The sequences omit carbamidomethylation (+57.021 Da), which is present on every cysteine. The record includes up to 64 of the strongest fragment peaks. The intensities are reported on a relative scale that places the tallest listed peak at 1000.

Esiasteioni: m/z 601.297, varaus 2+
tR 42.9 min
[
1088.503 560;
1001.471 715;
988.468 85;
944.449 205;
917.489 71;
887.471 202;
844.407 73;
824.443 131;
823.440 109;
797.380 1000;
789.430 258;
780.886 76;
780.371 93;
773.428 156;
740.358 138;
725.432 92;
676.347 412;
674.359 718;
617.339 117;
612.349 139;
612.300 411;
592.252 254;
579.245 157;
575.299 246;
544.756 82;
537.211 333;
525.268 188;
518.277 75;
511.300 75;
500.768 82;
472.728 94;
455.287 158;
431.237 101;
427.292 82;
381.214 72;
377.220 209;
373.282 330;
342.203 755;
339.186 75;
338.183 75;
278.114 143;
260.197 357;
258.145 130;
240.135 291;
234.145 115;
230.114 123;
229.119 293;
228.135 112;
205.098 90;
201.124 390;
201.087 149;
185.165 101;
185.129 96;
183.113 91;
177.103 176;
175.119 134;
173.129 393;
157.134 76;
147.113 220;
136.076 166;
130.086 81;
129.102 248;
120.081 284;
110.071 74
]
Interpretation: LSGFGQSGSFSK - near certain
Explained intensity: 44%
Measured neutral mass: 1200.579 Da
Residues the ladder does not order: G8-S9
Ions assigned: y1 (147.11) | y2 (234.15) | y3 (381.21) | y5 (525.27) | y6 (612.30) | y7 (740.36) | y8 (797.38) | y9 (944.45) | y9^2 (472.73) | y10 (1001.47) | y11 (1088.50) | y11^2 (544.76) | b2 (201.12) | b3 (258.15) | y1-H2O (129.10) | y1-NH3 (130.09) | b2-H2O (183.11) | b3-H2O (240.14) | a2 (173.13) | int. GF-CO (177.10) | int. GF (205.10) | imm(F) (120.08)
Probable co-eluting peptide: EALNVGSVAAGGR, 2+, precursor 600.82. Ions: y1 (175.12) | b2 (201.09) | y5 (431.24) | y7 (617.34) | y8 (674.36) | y9 (773.43) | y10 (887.47)

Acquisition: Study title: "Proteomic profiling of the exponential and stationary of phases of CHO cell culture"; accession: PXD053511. In terms of species, the sample is from Cricetulus griseus. The sample: strain: CHO-K1GS (non-antibody producing); material: cell pellet; medium: CD FortiCHO with 4 mM L-glutamine; treatment: cycloheximide before harvest; dose: 100 µg/ml for 5 min; time: 96 h (exponential phase). The digest was prepared with trypsin. Instrument = Orbitrap Eclipse; fragmentation = HCD.